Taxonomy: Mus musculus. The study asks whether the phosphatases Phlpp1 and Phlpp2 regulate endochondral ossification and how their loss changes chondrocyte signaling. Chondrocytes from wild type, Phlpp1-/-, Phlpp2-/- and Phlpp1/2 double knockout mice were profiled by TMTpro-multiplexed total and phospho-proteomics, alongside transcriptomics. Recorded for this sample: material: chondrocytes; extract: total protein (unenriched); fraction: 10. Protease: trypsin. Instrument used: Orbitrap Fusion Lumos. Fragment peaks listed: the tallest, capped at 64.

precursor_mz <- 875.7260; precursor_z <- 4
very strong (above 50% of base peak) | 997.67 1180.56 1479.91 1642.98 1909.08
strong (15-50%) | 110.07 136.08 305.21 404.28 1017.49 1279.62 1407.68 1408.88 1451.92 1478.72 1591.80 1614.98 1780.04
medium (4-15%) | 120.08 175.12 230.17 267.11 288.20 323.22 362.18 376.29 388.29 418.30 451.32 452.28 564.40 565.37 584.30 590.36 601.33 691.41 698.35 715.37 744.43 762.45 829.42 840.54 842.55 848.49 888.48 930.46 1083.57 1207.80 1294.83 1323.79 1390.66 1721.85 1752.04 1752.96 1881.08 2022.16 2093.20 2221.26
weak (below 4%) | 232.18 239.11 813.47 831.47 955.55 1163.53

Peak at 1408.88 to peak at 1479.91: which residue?
Subtraction gives 71.03, which matches the residue mass of alanine (A) (71.04).

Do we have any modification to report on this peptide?
Yes - a TMTpro tag on the N-terminus and a TMTpro tag on K3.

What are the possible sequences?
[+304.2071]-FIK[+304.2071]PLSNAYHELAQVYSTNNPSELR (99%)

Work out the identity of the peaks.
110.07 is imm H | 120.08 is imm F | 136.08 is imm Y | 175.12 is y1 | 239.11 is internal HE-CO | 267.11 is internal HE | 288.20 is y2 | 305.21 is cleaved tag | 452.28 is b1 | 565.37 is b2 | 584.30 is y5-NH3 | 601.33 is y5 | 698.35 is y6-NH3 | 715.37 is y6 | 829.42 is y7 | 930.46 is y8 | 997.67 is b3 | 1017.49 is y9 | 1163.53 is y10-NH3 | 1180.56 is y10 | 1207.80 is b5 | 1279.62 is y11 | 1294.83 is b6 | 1390.66 is y12-NH3 | 1407.68 is y12 | 1408.88 is b7 | 1451.92 is a8 | 1478.72 is y13 | 1479.91 is b8 | 1591.80 is y14 | 1614.98 is a9 | 1642.98 is b9 | 1752.04 is a10 | 1780.04 is b10 | 1881.08 is a11 | 1909.08 is b11 | 2022.16 is b12 | 2093.20 is b13 | 2221.26 is b14

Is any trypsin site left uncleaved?
Missed cleavages: none.